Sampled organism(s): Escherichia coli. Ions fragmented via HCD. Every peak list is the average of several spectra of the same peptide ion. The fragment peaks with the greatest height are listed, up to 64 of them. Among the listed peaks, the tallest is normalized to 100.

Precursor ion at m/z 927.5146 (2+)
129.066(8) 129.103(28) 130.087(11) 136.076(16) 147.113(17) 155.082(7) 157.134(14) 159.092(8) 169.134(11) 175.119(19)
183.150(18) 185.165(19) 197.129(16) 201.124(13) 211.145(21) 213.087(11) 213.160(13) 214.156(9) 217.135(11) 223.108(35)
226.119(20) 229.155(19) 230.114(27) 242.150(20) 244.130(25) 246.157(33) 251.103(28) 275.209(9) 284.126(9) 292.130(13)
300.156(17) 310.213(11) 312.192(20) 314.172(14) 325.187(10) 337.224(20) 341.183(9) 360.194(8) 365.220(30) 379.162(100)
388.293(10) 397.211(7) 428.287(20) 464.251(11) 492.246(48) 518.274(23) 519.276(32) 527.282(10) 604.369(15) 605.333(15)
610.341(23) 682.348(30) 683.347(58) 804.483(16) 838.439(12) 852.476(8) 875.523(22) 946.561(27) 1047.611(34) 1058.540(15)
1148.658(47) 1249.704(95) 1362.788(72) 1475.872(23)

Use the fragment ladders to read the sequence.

The neutral mass is 1853.015 Da for the 2+ precursor at m/z 927.5146.

The y ions, taken from the C-terminus, build up from water plus a proton (19.018):
y1 147.113: +128.095 = K
y2 275.209: +128.096 = K
y3 388.293: +113.084 = L/I
y5 604.369: +216.076 = a gap that fits C + L/I, or D + T, or E + S (order open)
y7 804.483: +200.114 = a gap that fits L/I + S, or T + V (order open)
y8 875.523: +71.040 = A
y9 946.561: +71.038 = A
y10 1047.611: +101.050 = T
y11 1148.658: +101.047 = T
y12 1249.704: +101.046 = T
y13 1362.788: +113.084 = L/I
y14 1475.872: +113.084 = L/I
Gap between the last y ion and the whole peptide (MH+): 378.15 = an open gap

b-ion ladder, read starting at the N-terminus, from a single proton (1.007):
b2 251.103: +250.096 = a gap that fits C + F, or S + Y (order open)
b3 379.162: +128.059 = Q
b4 492.246: +113.084 = L/I
b5 605.333: +113.087 = L/I

Sequence with mass gaps: [250.096 Da]QLLTTTAA[200.114 Da][216.076 Da]LKK. I and L are not distinguished.

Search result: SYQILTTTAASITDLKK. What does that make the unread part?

The gap of 250.096 is SY, calculated 250.095.
The gap of 200.114 is SI, calculated 200.116.
The gap of 216.076 is TD, calculated 216.075.
Whole peptide: calculated 1853.015 Da, measured 1853.015.

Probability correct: 99%
Assigned peaks:
129.103: y1-H2O
130.087: y1-NH3
136.076: imm Y
147.113: y1
201.124: int SI
214.156: int QI-CO
223.108: a2
226.119: int TAA-H2O
230.114: int AAS
242.150: int QI
244.130: int TAA
251.103: b2
275.209: y2
292.130: int YQ
379.162: b3
388.293: y3
464.251: a4
492.246: b4
604.369: y5
605.333: b5
804.483: y7
875.523: y8
946.561: y9
1047.611: y10
1148.658: y11
1249.704: y12
1362.788: y13
1475.872: y14